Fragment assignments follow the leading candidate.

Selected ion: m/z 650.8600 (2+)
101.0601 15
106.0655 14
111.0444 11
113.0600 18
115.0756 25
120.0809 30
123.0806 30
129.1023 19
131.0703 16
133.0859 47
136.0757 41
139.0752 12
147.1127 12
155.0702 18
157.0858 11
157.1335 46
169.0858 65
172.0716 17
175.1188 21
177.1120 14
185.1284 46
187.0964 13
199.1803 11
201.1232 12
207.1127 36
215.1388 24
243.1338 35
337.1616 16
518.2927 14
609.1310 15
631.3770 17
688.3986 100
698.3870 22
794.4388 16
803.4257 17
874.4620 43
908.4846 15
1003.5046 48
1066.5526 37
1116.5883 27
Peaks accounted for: {"157.1335": "a2", "175.1188": "y1", "185.1284": "b2", "688.3986": "y6", "803.4257": "y7", "874.4620": "y8", "1003.5046": "y9", "1116.5883": "y10"}
Interpretation: AIIEADPLTTTR (99%)
Molecular formula: C56H97N15O20; Calculated monoisotopic mass: 1299.7034 Da; Mass error: +1.5 ppm; Cleavages seen: 6 of 11; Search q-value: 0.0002; Protein's organism: Homo sapiens; Neutral mass: 1299.705 Da; Residues the ladder does not order: A1-I2, P7-T11

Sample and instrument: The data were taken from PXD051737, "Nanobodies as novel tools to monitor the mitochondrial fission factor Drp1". The analysed material came from Homo sapiens. The proteins underwent trypsin digestion. The peptides were measured on Q Exactive HF. These are deconvoluted peaks, so an ion of higher charge, the precursor included, can appear at its 1+ m/z.